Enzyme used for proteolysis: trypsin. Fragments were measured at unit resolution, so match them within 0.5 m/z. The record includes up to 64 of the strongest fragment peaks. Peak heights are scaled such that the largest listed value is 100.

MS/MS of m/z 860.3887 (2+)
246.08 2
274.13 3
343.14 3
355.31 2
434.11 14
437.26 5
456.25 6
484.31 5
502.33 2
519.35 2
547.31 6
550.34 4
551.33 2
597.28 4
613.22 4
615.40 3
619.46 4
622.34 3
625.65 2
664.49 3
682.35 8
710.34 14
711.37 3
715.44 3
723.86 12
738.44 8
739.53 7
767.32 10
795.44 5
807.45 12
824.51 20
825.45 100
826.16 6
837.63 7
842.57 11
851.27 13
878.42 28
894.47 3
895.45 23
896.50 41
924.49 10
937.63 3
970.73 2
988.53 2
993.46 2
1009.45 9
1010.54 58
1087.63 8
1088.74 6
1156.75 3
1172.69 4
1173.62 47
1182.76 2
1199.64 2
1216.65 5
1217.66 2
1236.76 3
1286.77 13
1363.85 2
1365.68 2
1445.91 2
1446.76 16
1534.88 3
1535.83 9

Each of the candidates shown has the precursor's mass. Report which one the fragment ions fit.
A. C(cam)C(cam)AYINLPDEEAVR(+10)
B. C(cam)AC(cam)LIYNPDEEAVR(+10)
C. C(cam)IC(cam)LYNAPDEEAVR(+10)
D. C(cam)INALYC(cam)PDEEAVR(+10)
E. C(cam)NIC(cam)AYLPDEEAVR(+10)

The peptide is C(cam)IC(cam)LYNAPDEEAVR(+10) (C).

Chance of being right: 99%
Labelled peaks: 355.31 y3, 484.31 y4, 825.45 y7, 896.50 y8, 1010.54 y9, 1173.62 y10, 1286.77 y11, 1446.76 y12, 723.86 y12++, 274.13 b2, 434.11 b3, 547.31 b4, 710.34 b5, 824.51 b6, 895.45 b7, 1365.68 b11, 1535.83 b13, 993.46 y9-NH3, 878.42 b7-NH3, 246.08 a2, 519.35 a4, 682.35 a5, 807.45 b6-NH3 or y7-H2O, 851.27 p-H2O++